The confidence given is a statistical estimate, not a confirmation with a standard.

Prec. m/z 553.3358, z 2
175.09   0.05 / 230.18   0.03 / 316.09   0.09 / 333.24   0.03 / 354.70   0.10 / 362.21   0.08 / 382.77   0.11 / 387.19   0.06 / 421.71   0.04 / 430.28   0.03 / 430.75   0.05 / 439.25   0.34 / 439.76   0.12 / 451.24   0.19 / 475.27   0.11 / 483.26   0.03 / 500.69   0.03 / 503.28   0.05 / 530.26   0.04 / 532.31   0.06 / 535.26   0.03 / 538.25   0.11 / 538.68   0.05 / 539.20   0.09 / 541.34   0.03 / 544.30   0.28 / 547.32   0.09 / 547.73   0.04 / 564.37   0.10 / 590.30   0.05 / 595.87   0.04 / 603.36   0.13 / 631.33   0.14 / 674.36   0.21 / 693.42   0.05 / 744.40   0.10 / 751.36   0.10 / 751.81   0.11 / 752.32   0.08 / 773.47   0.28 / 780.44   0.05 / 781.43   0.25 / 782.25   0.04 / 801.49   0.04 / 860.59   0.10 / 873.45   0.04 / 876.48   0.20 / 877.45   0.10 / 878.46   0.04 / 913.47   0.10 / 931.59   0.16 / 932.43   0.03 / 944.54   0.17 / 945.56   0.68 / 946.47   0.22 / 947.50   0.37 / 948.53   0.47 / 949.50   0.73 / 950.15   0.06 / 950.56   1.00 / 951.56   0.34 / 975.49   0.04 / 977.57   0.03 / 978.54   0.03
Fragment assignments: 175.09 y1+ | 333.24 y3+ | 503.28 y5+ | 631.33 y7+ | 744.40 y8+ | 362.21 b1+ | 475.27 b2+ | 532.31 b3+ | 603.36 b4+ | 674.36 b5+ | 773.47 b6+ | 860.59 b7+ | 931.59 b8+ | 913.47 b8-H2O+ | 316.09 y7++ or y3-NH3+ | 544.30 parent-H2O++ | 932.43 b8+ isotope
Proposed peptide: (+304.21)-GIGAAVSAR - very strong
PTMs: a TMTpro tag on the N-terminus; Elemental formula: C41[13C]7H85N13[15N]2O14; Monoisotopic mass: 1104.6576 Da; Mass error: -0.5 ppm; Intensity explained: 22%; Cleavages seen: 8 of 8; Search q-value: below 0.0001; Protein: Short-chain dehydrogenase/reductase SDR (KY5_7299, A0A291QLA5); Location: 15-23; Observed mass: 1104.657 Da; Residues whose order the peaks leave open: none

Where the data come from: The sample is from Streptomyces formicae. The sample: material: whole-cell biomass; medium: SFM agar; time: 5 days growth. The peptides result from digestion with trypsin. Tandem mass spectra were obtained on Orbitrap Eclipse by means of CID fragmentation. Fragment tolerance: 0.5 m/z.